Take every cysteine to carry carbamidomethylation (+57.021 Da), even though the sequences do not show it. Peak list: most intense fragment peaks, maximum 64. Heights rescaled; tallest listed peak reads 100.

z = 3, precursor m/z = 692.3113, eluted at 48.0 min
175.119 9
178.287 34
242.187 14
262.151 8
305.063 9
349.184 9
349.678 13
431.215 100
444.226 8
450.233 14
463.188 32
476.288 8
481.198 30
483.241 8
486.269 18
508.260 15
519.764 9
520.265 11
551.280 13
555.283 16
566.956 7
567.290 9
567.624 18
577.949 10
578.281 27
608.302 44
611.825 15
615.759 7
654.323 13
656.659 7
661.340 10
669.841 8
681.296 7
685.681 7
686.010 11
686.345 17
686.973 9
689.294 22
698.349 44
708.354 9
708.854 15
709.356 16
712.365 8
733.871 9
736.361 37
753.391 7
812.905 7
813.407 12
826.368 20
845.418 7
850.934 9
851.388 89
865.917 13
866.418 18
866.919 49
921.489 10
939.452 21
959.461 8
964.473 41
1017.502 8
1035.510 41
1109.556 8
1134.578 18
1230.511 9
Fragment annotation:
| m/z | ion |
|---|---|
| 175.119 | y1 +R |
| 486.269 | y4 +PVD |
| 698.349 | y6 +PD |
| 349.678 | y6^2 |
| 845.418 | y7 +F |
| 959.461 | y8 +N |
| 1230.511 | b11 |
| 615.759 | b11^2 |
| 689.294 | b12^2 +F |
Plausible peptides:
  TVTHM(+31.99)QDEAANFPDPVDR (confidence 35%)

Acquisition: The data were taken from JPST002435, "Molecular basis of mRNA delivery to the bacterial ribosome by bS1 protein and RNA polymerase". The material is from Escherichia coli. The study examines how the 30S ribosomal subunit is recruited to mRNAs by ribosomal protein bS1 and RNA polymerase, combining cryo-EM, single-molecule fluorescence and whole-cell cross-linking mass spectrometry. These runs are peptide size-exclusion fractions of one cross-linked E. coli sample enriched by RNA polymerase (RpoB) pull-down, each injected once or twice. Conditions of this sample: fraction: peptide SEC fraction 10. Digest: trypsin. Instrument: Orbitrap Fusion Lumos; fragmentation: HCD.